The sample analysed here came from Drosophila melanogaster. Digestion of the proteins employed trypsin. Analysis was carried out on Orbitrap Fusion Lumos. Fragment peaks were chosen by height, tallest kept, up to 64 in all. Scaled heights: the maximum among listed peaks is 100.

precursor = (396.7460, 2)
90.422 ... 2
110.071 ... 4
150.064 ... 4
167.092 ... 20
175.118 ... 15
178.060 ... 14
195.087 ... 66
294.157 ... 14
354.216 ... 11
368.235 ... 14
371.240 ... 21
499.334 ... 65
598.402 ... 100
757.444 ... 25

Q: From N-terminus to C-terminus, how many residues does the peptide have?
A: The peptide is 7 residues long.

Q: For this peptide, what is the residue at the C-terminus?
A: Arginine (R)

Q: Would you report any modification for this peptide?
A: No.

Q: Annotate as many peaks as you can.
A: y1 = 175.118, y3 = 371.240, y4 = 499.334, y5 = 598.402, y6++ = 368.235, b2 = 195.087, b3 = 294.157, y3-NH3 = 354.216, a2 = 167.092, Imm-H = 110.071

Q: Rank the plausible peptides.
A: GHVKPVR
ID confidence: 99%
Next best: none in contention

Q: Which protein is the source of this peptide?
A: Small ribosomal subunit protein eS26 (RpS26, P13008), residues 16 to 22.

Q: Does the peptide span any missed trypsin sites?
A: No.